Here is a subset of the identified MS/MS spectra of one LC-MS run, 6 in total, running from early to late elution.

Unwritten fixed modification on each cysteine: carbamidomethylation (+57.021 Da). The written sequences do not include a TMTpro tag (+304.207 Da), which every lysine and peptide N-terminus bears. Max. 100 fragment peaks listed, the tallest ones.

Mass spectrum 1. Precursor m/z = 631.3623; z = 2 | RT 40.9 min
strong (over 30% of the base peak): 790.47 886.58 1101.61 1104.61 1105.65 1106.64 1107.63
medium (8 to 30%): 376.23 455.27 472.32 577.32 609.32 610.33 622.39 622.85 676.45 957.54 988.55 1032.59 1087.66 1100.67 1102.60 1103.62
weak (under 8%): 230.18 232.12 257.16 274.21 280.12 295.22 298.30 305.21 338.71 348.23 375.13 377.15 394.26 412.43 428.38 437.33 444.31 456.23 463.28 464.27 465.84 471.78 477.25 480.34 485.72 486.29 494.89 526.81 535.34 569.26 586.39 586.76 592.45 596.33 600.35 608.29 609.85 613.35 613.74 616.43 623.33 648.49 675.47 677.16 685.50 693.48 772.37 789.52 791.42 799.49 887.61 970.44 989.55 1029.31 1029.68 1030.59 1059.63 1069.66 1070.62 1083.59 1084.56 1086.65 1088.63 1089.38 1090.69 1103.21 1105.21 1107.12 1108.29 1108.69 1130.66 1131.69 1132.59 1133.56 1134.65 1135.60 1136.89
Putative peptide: ASNVNPTVR
ID confidence: 99%
Also possible: -
Peak annotations: 274.21 is y2+; 472.32 is y4+; 586.39 is y5+; 685.50 is y6+; 799.49 is y7+; 886.58 is y8+; 376.23 is b1+; 463.28 is b2+; 577.32 is b3+; 676.45 is b4+; 790.47 is b5+; 988.55 is b7+; 1087.66 is b8+; 257.16 is y2-NH3+; 455.27 is y4-NH3+; 569.26 is y5-NH3+; 1069.66 is b8-H2O+; 348.23 is a1+; 1059.63 is a8+; 622.39 is parent-H2O++; 377.15 is b1+ 13C; 456.23 is y4-NH3+ 13C; 464.27 is b2+ 13C; 791.42 is b5+ 13C; 989.55 is b7+ 13C; 1088.63 is b8+ 13C

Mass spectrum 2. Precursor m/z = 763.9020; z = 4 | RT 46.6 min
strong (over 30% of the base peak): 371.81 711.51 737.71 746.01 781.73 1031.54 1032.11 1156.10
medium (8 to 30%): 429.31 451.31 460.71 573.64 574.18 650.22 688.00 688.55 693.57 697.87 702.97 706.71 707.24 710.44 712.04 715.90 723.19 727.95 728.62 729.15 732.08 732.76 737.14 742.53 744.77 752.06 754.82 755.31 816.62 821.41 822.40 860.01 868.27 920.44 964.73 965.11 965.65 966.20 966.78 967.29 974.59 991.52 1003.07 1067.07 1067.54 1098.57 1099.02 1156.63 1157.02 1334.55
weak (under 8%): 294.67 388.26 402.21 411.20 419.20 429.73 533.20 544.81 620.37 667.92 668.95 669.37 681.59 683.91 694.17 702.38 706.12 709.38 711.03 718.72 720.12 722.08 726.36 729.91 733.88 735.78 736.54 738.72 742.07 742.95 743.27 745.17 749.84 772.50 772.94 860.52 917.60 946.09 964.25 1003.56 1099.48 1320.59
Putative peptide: NGGSSNVAGGGGDSGGIKDDGPHK
ID confidence: 99%
Also possible: -
Peak annotations: 451.31 is y1+; 294.67 is y2++; 742.53 is y4+; 371.81 is y4++; 429.31 is y5++; 917.60 is y12++; 946.09 is y13++; 650.22 is y14+++; 1003.07 is y15++; 1031.54 is y16++; 1067.07 is y17++; 419.20 is b1+; 533.20 is b3+; 620.37 is b4+; 707.24 is b5+; 821.41 is b6+; 920.44 is b7+; 991.52 is b8+; 1334.55 is b13+; 667.92 is b13++; 711.51 is b14++; 1098.57 is b19++; 1156.10 is b20++; 868.27 is b23+++; 860.01 is y22+++ or y11++; 974.59 is y14++ or b8-NH3+; 822.40 is b6+ 13C

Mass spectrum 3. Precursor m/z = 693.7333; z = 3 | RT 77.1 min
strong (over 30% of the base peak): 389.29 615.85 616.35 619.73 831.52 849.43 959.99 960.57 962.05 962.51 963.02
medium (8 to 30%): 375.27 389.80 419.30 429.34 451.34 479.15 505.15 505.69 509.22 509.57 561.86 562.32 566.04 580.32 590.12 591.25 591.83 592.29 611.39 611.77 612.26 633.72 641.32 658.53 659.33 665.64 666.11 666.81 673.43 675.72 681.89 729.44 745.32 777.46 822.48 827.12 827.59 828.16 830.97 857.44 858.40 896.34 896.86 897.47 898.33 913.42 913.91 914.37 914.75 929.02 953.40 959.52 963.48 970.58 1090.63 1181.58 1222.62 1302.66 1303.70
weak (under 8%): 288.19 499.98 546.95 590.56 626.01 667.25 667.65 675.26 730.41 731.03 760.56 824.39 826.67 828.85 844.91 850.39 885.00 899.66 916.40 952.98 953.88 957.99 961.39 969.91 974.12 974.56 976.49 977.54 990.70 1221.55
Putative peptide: NPFADAGLPDGLRK
ID confidence: 99%
Also possible: -
Peak annotations: 451.34 is y1+; 777.46 is y4+; 389.29 is y4++; 580.32 is y8++; 616.35 is y9++; 673.43 is y10++; 830.97 is y13++; 419.30 is b1+; 849.43 is b5+; 977.54 is b7+; 1090.63 is b8+; 1302.66 is b10+; 760.56 is y4-NH3+; 850.39 is b5+ 13C; 1303.70 is b10+ 13C

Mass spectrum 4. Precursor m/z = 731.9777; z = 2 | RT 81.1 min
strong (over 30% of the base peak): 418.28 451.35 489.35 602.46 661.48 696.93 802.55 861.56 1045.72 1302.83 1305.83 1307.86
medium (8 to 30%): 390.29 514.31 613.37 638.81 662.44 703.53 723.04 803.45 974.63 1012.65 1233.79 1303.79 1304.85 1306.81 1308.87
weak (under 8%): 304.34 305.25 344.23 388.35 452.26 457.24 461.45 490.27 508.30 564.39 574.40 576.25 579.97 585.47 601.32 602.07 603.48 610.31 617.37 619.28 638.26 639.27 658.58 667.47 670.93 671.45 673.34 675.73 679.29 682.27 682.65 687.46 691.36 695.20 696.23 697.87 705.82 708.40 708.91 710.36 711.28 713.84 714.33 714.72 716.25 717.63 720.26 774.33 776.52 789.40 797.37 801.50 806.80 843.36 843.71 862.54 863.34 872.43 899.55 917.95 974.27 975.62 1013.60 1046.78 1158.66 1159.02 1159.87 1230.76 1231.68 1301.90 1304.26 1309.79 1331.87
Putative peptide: LALEAPLK
ID confidence: 99%
Also possible: -
Peak annotations: 451.35 is y1+; 564.39 is y2+; 661.48 is y3+; 861.56 is y5+; 974.63 is y6+; 1045.72 is y7+; 418.28 is b1+; 489.35 is b2+; 602.46 is b3+; 802.55 is b5+; 899.55 is b6+; 1012.65 is b7+; 514.31 is y7-H2O++; 390.29 is a1+; 574.40 is a3+; 703.53 is a4+; 723.04 is parent-H2O++; 452.26 is y1+ 13C; 490.27 is b2+ 13C; 603.48 is b3+ 13C; 662.44 is y3+ 13C; 803.45 is b5+ 13C; 862.54 is y5+ 13C; 975.62 is y6+ 13C; 1013.60 is b7+ 13C; 1046.78 is y7+ 13C

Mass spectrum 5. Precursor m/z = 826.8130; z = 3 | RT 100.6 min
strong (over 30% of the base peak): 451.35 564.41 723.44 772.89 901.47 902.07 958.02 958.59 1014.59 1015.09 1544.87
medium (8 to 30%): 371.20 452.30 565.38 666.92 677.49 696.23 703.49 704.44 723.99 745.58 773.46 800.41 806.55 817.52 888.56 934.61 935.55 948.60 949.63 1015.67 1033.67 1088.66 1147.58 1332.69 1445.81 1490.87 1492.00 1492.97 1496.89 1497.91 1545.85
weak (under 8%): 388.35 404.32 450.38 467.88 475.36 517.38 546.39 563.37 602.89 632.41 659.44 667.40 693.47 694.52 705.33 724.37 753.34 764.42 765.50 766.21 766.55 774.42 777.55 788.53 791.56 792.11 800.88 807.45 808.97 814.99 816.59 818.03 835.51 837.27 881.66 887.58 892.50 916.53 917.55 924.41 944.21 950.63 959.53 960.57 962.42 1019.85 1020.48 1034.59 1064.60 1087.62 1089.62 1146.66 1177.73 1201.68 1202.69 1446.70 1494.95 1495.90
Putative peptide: VLDLGCGQGQLVQELLK
ID confidence: 99%
Also possible: -
Peak annotations: 451.35 is y1+; 564.41 is y2+; 677.49 is y3+; 806.55 is y4+; 934.61 is y5+; 1033.67 is y6+; 404.32 is b1+; 517.38 is b2+; 632.41 is b3+; 745.58 is b4+; 1147.58 is b8+; 602.89 is b9++; 1332.69 is b10+; 1445.81 is b11+; 723.44 is b11++; 1544.87 is b12+; 772.89 is b12++; 901.47 is b14++; 958.02 is b15++; 1014.59 is b16++; 546.39 is y2-H2O+; 788.53 is y4-H2O+; 892.50 is b14-H2O++; 452.30 is y1+ 13C; 565.38 is y2+ 13C; 807.45 is y4+ 13C; 935.55 is y5+ 13C; 1034.59 is y6+ 13C; 1446.70 is b11+ 13C; 1545.85 is b12+ 13C

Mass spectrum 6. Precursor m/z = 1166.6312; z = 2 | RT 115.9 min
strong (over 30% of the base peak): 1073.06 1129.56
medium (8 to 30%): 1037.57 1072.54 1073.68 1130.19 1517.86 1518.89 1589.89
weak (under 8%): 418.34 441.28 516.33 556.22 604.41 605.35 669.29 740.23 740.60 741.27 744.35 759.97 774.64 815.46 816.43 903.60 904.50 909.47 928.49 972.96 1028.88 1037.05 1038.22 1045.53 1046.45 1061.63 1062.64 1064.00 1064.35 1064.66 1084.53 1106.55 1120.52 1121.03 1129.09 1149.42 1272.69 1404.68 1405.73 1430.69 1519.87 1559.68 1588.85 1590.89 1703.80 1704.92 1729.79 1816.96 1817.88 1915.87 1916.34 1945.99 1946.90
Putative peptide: LSVGIESADDLIADLQQALG
ID confidence: 90%
Also possible: -
Peak annotations: 516.33 is y5+; 815.46 is y8+; 928.49 is y9+; 418.34 is b1+; 604.41 is b3+; 903.60 is b6+; 1404.68 is b11+; 1517.86 is b12+; 1588.85 is b13+; 1816.96 is b15+; 605.35 is b3+ 13C; 816.43 is y8+ 13C; 904.50 is b6+ 13C

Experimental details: Species sampled: Streptomyces formicae. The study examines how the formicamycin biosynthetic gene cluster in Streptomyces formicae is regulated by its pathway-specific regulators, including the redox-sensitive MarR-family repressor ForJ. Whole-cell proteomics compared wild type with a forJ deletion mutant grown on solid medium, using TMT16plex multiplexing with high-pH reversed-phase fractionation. Sample details: material: whole-cell biomass; medium: SFM agar; time: 5 days growth. Proteins were subjected to digestion with trypsin. Acquisition: CID on Orbitrap Eclipse. Expect fragment mass errors of up to 0.5 m/z.